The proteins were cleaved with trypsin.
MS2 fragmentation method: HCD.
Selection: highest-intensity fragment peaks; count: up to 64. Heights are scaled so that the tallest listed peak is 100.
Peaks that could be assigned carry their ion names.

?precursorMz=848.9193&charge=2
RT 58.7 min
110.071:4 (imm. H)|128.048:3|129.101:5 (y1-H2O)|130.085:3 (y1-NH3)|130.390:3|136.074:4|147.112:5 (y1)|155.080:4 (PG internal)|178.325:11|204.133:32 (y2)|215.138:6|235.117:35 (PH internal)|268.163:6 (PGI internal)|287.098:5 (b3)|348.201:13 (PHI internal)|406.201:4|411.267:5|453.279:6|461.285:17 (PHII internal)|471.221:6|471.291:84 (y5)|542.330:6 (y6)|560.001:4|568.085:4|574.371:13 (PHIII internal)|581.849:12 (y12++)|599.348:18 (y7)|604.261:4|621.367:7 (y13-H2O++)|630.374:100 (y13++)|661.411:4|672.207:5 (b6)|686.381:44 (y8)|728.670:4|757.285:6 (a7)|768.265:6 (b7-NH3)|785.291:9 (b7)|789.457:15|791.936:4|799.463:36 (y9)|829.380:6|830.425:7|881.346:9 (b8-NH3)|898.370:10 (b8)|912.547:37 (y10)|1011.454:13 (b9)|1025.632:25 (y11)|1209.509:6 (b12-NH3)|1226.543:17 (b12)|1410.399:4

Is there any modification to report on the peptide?
Yes. The peptide carries the following: trioxidation on C4.

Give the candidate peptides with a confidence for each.
#1 DGNC(+47.98)PHIIISGAPGIGK: fairly confident

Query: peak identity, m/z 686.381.
m/z 686.381 is identified as y8, representing the last 8 residues (SGAPGIGK), charge 1+.

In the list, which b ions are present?
b3, b6, b7, b8, b9 and b12.

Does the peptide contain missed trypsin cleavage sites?
No missed sites.